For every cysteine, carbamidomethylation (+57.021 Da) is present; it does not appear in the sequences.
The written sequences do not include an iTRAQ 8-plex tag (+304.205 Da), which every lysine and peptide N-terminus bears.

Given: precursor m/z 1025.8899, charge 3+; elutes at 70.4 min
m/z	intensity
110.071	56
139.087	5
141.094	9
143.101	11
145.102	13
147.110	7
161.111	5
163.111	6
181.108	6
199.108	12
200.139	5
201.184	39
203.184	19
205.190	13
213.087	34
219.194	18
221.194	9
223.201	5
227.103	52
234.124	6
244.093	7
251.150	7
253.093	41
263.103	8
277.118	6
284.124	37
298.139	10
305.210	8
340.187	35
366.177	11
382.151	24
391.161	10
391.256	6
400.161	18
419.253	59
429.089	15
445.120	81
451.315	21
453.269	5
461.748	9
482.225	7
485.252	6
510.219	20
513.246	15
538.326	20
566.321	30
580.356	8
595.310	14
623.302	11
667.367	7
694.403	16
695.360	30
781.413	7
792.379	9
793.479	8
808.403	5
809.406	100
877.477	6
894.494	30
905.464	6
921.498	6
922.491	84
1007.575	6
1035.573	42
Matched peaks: 451.315 [y1]; 580.356 [y2]; 694.403 [y3]; 793.479 [y4]; 419.253 [b1]; 566.321 [b2]; 695.360 [b3]; 809.406 [b4]; 922.491 [b5]; 1035.573 [b6]; 792.379 [b4-NH3]; 905.464 [b5-NH3]; 391.256 [a1]; 538.326 [a2]; 667.367 [a3]; 781.413 [a4]; 894.494 [a5]; 1007.575 [a6]; 199.108 [int(PE-CO)]; 213.087 [int(PD)]; 227.103 [int(PE)]; 244.093 [int(EN)]; 251.150 [int(IH)]; 253.093 [int(HD)]; 263.103 [int(DF)]; 277.118 [int(FE)]; 284.124 [int(PDA)]; 298.139 [int(APE)]; 340.187 [int(PEL)]; 366.177 [int(IHD)]; 391.161 [int(FEN)]; 400.161 [int(HDF)]; 453.269 [int(PELI)]; 510.219 [int(PDAPE)]; 513.246 [int(IHDF)]; 623.302 [int(PDAPEL)]; 110.071 [immonium H]; 305.210 [cleaved tag]
Leading candidate: NFENLIPDAPELIHDFLVNEK, probability 0.99
Molecular formula: C127[13C]14H219N33[15N]2O41
Precursor neutral mass: 3074.648 Da
Order taken from the database: P7-L17

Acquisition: Biological source: Rattus rattus. The sample: material: INS-1E insulinoma cells; strain: INS-1E. The peptides come from proteins digested with trypsin. Peptides were fragmented with HCD and the spectra were recorded on LTQ Orbitrap Velos.